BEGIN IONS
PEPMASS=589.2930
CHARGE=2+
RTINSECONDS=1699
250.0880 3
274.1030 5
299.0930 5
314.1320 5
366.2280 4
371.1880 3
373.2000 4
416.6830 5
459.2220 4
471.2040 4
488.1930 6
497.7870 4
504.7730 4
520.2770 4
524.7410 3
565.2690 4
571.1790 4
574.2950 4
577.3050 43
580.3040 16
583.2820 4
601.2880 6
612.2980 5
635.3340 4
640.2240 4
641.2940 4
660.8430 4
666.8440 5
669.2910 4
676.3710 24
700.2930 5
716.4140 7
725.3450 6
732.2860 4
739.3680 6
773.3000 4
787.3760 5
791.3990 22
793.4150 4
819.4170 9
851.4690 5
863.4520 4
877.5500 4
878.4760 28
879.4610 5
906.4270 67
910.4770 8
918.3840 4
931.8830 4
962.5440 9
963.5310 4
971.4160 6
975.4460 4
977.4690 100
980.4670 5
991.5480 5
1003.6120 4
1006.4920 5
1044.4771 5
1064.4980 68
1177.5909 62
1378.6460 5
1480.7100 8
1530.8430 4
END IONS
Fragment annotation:
internal-SAD	274.10
y4+	520.28
y5+	577.31
b6-H2O+	583.28
b6+	601.29
y6+	676.37
y7+	791.40
y8+	906.43
y9+	977.47
y10+	1064.50
Best match: LSADDVGELMK, probability 99%
Elemental formula: C49H84N12O19S
Monoisotopic mass: 1176.5696 Da
Intensity explained: 50%
Bonds covered: 7 of 10
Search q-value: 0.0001
Organism: Phytophthora nicotianae
Order not shown by the fragments: E8-K11

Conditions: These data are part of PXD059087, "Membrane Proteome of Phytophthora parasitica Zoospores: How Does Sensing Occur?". The sample was taken from Phytophthora nicotianae. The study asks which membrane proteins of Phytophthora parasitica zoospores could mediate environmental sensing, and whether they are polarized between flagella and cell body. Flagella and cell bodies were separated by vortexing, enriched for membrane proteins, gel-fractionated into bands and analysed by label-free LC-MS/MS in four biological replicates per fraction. Experimental condition: material: zoospore flagella membrane fraction; time: zoospore stage; medium: V8 liquid medium, then 2% water agar for 7 days, zoospores released in water; extract: membrane-enriched (Mem-PER), SDS-PAGE gel band in-gel tryptic digest. Cleaved with trypsin. These spectra were measured on timsTOF Pro.